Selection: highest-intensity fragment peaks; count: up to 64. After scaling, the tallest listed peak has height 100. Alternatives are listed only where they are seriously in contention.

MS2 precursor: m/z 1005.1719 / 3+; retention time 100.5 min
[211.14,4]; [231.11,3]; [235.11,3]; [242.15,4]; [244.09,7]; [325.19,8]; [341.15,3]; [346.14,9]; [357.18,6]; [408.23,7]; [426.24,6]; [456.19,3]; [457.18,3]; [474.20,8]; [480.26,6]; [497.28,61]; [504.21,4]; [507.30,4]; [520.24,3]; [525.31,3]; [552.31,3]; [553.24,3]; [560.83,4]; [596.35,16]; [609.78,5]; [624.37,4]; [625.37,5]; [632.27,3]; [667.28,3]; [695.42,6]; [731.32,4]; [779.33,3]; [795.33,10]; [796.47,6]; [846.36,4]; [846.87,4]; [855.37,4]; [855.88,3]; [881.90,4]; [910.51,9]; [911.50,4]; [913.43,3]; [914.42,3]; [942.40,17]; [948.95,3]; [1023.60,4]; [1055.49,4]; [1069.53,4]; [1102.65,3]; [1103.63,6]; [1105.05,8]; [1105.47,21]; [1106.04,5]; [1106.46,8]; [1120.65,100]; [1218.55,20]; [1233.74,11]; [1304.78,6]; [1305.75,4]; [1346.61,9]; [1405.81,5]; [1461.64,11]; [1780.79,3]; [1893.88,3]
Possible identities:
- YPQDYQFYIQN[+0.9840]FTALPLNTVVPPQR, probability 90%
Theoretical neutral mass: 3012.5022 Da; Error: -2.7 ppm; Bond coverage: 18 of 24; Residues whose order the peaks leave open: Y1-D4, P22-R25
Assigned peaks: {"211.14": "LP internal", "242.15": "IQ internal", "244.09": "QD internal", "325.19": "PLN internal", "341.15": "PQD internal", "357.18": "IQN[+0.9840] internal", "426.24": "PLNT internal", "480.26": "y4-NH3", "497.28": "y4", "504.21": "b4", "520.24": "YIQN[+0.9840] internal", "552.31": "y10-NH3++", "560.83": "y10++", "596.35": "y5", "624.37": "PLNTVV internal", "632.27": "PQDYQ internal", "667.28": "b5", "695.42": "y6", "779.33": "PQDYQF internal", "795.33": "b6", "796.47": "y7", "910.51": "y8", "942.40": "b7", "1023.60": "y9", "1102.65": "y10-H2O", "1103.63": "y10-NH3", "1105.47": "b8", "1120.65": "y10", "1218.55": "b9", "1233.74": "y11", "1304.78": "y12", "1346.61": "b10", "1405.81": "y13", "1461.64": "b11", "1780.79": "b14", "1893.88": "b15"}

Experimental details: The sample was prepared from Homo sapiens. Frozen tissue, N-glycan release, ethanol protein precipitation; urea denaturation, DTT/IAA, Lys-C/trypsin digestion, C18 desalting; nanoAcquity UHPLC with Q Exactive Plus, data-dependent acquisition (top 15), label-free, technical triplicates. Experimental condition: material: lung tissue; clinical group: adjacent non-malignant lung tissue; method: nanoLC-MS/MS, Q Exactive Plus, data-dependent, label-free. For digestion, trypsin was used. The fragments were produced by HCD.